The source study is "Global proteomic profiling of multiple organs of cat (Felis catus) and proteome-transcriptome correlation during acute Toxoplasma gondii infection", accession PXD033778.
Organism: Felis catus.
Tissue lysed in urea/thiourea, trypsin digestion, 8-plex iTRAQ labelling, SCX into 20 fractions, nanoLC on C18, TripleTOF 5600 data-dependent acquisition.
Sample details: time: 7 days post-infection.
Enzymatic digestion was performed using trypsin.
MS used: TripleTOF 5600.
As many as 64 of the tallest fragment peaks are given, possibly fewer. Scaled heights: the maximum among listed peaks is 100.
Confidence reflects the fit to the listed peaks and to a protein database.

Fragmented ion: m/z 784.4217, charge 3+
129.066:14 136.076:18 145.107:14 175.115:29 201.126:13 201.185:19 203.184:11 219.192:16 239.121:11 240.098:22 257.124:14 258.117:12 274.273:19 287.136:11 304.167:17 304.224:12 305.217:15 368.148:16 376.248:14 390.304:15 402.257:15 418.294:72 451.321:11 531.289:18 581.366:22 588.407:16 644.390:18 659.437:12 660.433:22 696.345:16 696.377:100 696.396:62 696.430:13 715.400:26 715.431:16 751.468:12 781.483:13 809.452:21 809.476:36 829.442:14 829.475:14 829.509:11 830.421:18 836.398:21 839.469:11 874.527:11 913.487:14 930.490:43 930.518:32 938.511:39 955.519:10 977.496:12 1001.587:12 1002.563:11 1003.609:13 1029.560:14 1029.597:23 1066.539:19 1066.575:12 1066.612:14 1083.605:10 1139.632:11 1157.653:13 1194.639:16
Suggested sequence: (itraq8)-LYDIEQQQVTNALENIR, confident
Modified residues: an iTRAQ 8-plex tag on the N-terminus; Calculated monoisotopic mass: 2350.2435 Da; Bond coverage: 13 of 16; From protein: Crystallin lambda 1 (CRYL1, A0ABI7YSK2); Taxon: Felis catus; Observed mass: 2350.243 Da; Residues whose order the peaks leave open: A12-L13, E14-I16
Interpreted peaks:
* 418.294 = b1+
* 696.396 = b3+
* 930.490 = y8+
* 938.511 = b5+
* 809.476 = b4+
* 175.115 = y1+
* 715.400 = y6+
* 581.366 = b2+
* 531.289 = y4+
* 136.076 = imm. Y
* 1194.639 = b7+
* 390.304 = a1+
* 913.487 = y8-NH3+
* 1029.560 = y9+
* 829.442 = y7+
* 1066.575 = b6+
* 287.136 = int. TNA
* 1139.632 = y10-H2O+